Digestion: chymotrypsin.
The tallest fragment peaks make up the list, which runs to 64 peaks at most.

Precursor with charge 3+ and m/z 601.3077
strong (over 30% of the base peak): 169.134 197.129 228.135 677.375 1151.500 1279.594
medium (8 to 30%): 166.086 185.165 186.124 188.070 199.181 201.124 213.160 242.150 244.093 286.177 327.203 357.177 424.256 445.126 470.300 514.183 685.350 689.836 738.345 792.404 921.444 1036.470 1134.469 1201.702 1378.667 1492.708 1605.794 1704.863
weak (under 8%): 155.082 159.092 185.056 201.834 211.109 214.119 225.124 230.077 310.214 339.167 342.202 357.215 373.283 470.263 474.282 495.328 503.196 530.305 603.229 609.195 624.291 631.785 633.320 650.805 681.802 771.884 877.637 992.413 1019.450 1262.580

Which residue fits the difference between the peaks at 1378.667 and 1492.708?
The spacing comes out at 114.041. That corresponds to asparagine (N), residue mass 114.043.

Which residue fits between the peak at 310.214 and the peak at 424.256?
The gap is 114.042, which matches asparagine (N), residue mass 114.043.

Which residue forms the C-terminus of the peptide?
Leucine or isoleucine, symbol L/I.

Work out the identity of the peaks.
530.305 y4 | 677.375 y5 +F | 792.404 y6 +D | 921.444 y7 +E | 1036.470 y8 +D | 1151.500 y9 +D | 1279.594 y10 +K | 1378.667 y11 +V | 689.836 y11++ | 1492.708 y12 +N | 1605.794 y13 +I | 1704.863 y14 +V | 197.129 b2 +PV | 310.214 b3 +I | 424.256 b4 +N | 771.884 b13++ | 242.150 y2-H2O | 357.177 y3-NH3 | 1019.450 y8-NH3 | 1134.469 y9-NH3 | 631.785 y10-NH3++ | 738.345 y12-NH3++ | 169.134 a2 | 185.165 internal VI-CO | 186.124 internal NV-CO | 213.160 internal VI | 214.119 internal NV | 228.135 internal IN | 327.203 internal VIN

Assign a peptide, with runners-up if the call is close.
PVINVKDDEDFRNQL
Estimated confidence: 0.99

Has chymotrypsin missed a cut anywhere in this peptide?
No cut occurred after F11, so the count is 1.

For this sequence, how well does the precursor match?
Using the theoretical m/z of 601.3075, one obtains an error of +0.4 ppm.

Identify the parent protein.
Thioredoxin-like protein (txl-1, G5EES9), residues 2 to 16.